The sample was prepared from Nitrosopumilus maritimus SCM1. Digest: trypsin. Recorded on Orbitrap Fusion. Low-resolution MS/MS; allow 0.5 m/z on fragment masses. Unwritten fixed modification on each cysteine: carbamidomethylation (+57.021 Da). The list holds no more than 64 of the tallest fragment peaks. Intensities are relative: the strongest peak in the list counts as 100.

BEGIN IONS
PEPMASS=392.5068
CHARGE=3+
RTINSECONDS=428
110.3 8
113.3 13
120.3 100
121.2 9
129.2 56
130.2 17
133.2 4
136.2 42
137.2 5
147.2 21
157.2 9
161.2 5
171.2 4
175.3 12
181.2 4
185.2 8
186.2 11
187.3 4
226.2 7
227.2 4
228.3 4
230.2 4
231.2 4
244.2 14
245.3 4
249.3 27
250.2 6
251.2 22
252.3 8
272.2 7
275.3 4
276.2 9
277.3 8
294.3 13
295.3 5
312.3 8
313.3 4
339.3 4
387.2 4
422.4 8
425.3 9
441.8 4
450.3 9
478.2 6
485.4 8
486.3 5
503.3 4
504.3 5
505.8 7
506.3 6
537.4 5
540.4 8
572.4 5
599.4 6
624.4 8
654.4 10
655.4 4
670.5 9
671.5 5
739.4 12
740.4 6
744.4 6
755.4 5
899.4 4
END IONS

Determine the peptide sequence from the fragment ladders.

Precursor (3+) at m/z 392.5068: neutral mass 1174.499 Da.

y series | from C-terminus | start H2O + H+ (19.018):
y1 147.2: +128.2 = K/Q
y2 294.3: +147.1 = F
y3 422.4: +128.1 = K/Q
y4 537.4: +115.0 = D
y5 624.4: +87.0 = S
y6 739.4: +115.0 = D
y7 899.4: +160.0 = C(+57.02)
What remains between the final y ion and the whole peptide (MH+)? 276.1 = a gap, perhaps E + F, or E + M(+15.99), or L/I + Y

Reading, N- to C-terminus: {276.1}CDSD(K/Q)F(K/Q) (unresolved stretches are given as masses).

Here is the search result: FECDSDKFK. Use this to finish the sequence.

276.1 = FE (calculated 276.111)
Total: 1174.496 Da calculated, 1174.499 Da from the precursor.

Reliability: 0.99
Explained peaks:
120.3: F immonium
129.2: y1-H2O
147.2: y1
249.3: a2
276.2: y2-H2O
294.3: y2
422.4: y3
450.3: y7 2+
537.4: y4
624.4: y5
739.4: y6
740.4: y6 iso1
899.4: y7